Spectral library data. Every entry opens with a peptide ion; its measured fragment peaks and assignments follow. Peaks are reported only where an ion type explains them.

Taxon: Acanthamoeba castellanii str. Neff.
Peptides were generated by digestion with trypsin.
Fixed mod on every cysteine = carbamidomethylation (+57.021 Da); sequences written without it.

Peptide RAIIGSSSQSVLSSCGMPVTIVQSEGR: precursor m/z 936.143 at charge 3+
```
133.043 -- 1 "C(cam) immonium"
169.134 -- 3 "internal PV-CO"
175.118 -- 1 "y1"
197.129 -- 2 "internal PV"
232.141 -- 3 "y2"
280.165 -- 2 "internal PVT-H2O"
298.177 -- 2 "internal PVT"
305.091 -- 1 "internal SCG"
341.230 -- 2 "b3"
361.183 -- 1 "y3"
448.216 -- 4 "y4"
454.315 -- 3 "b4"
576.274 -- 5 "y5"
598.367 -- 1 "b6"
675.343 -- 12 "y6"
685.405 -- 1 "b7"
772.432 -- 2 "b8"
788.427 -- 5 "y7"
795.896 -- 1 "b16++"
889.474 -- 18 "y8"
900.487 -- 4 "b9"
969.516 -- 16 "b10-H2O"
987.522 -- 9 "b10"
988.540 -- 5 "y9"
1068.582 -- 12 "b11-H2O"
1085.596 -- 100 "y10"
1171.676 -- 1 "a12"
1181.668 -- 1 "b12-H2O"
1199.677 -- 19 "b12"
1216.633 -- 3 "y11"
1268.700 -- 1 "b13-H2O"
1273.659 -- 14 "y12"
1286.707 -- 7 "b13"
1355.733 -- 3 "b14-H2O"
1373.732 -- 3 "b14"
1433.694 -- 6 "y13"
1520.726 -- 5 "y14"
1572.781 -- 2 "b16-H2O"
1590.776 -- 3 "b16"
1607.752 -- 7 "y15"
1693.837 -- 2 "a17"
1720.828 -- 1 "y16"
1721.837 -- 12 "b17"
```
Certainty: 99%

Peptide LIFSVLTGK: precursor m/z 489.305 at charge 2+
```
120.081 -- 19 "F immonium"
129.102 -- 3 "y1-H2O"
147.113 -- 4 "y1"
186.124 -- 4 "y2-H2O"
199.180 -- 100 "a2"
204.135 -- 16 "y2"
215.139 -- 2 "internal LT"
227.176 -- 18 "b2"
235.110 -- 6 "internal FS"
305.182 -- 37 "y3"
418.269 -- 21 "y4"
517.334 -- 8 "y5"
604.363 -- 16 "y6"
751.438 -- 64 "y7"
```
Certainty: 99%

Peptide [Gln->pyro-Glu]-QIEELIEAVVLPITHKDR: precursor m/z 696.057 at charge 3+
```
102.056 -- 5 "E immonium"
175.117 -- 3 "y1"
197.130 -- 16 "a2"
225.123 -- 12 "b2"
241.083 -- 6 "internal EE-H2O"
243.134 -- 4 "internal IE"
259.092 -- 25 "internal EE"
270.180 -- 5 "internal AVV"
300.156 -- 4 "internal EAV"
314.171 -- 5 "internal IEA"
354.166 -- 7 "b3"
372.176 -- 4 "internal IEE"
413.238 -- 5 "internal IEAV"
483.208 -- 25 "b4"
624.872 -- 6 "y11++"
689.391 -- 6 "y12++"
866.486 -- 100 "y7"
979.574 -- 8 "y8"
1078.625 -- 12 "y9"
```
Certainty: 99%

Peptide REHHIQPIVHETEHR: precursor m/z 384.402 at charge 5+
```
101.072 -- 4 "Q immonium"
102.056 -- 4 "E immonium"
110.072 -- 100 "H immonium"
112.087 -- 4 "R-NH3 immonium"
157.108 -- 4 "y1-H2O"
175.119 -- 23 "y1"
239.113 -- 5 "internal EH-CO"
251.152 -- 5 "internal HI"
267.109 -- 9 "internal EH"
267.807 -- 6 "b6+++"
280.638 -- 18 "b4++"
286.151 -- 5 "b2"
312.178 -- 9 "y2"
337.181 -- 7 "b5++"
423.212 -- 22 "b3"
441.221 -- 9 "y3"
542.270 -- 6 "y4"
560.276 -- 5 "b4"
671.313 -- 22 "y5"
801.415 -- 65 "b6"
808.370 -- 74 "y6"
1917.990 -- 19 "p"
```
Certainty: 99%

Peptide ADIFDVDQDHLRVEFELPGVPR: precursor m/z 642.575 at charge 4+
```
102.056 -- 47 "E immonium"
110.073 -- 27 "H immonium"
120.081 -- 100 "F immonium"
175.120 -- 20 "y1"
186.124 -- 16 "y3++"
187.072 -- 10 "b2"
428.259 -- 10 "y4"
525.317 -- 46 "y5"
706.400 -- 10 "y12++"
1061.027 -- 16 "y18++"
1548.851 -- 25 "y13"
1663.871 -- 21 "y14"
1906.972 -- 66 "y16"
2268.132 -- 90 "y19"
```
Certainty: 99%

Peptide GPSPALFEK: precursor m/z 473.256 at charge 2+
```
120.081 -- 14 "F immonium"
127.087 -- 75 "a2"
129.103 -- 17 "y1-H2O"
130.087 -- 12 "y1-NH3"
141.103 -- 10 "internal PA-CO"
147.113 -- 18 "y1"
155.082 -- 62 "b2"
157.098 -- 9 "internal PS-CO"
167.082 -- 3 "internal PS-H2O"
169.097 -- 27 "internal PA"
185.092 -- 7 "internal PS"
185.129 -- 3 "internal AL"
233.166 -- 4 "internal LF-CO"
238.119 -- 18 "internal SPA-H2O"
242.114 -- 14 "b3"
256.129 -- 17 "internal SPA"
258.145 -- 15 "y2-H2O"
261.161 -- 8 "internal LF"
276.156 -- 15 "y2"
277.119 -- 9 "internal FE"
282.181 -- 34 "internal PAL"
369.215 -- 6 "internal SPAL"
423.225 -- 40 "y3"
429.249 -- 7 "internal PALF"
536.308 -- 29 "y4"
558.291 -- 4 "internal PALFE"
607.345 -- 28 "y5"
704.399 -- 100 "y6"
791.430 -- 36 "y7"
```
Certainty: 99%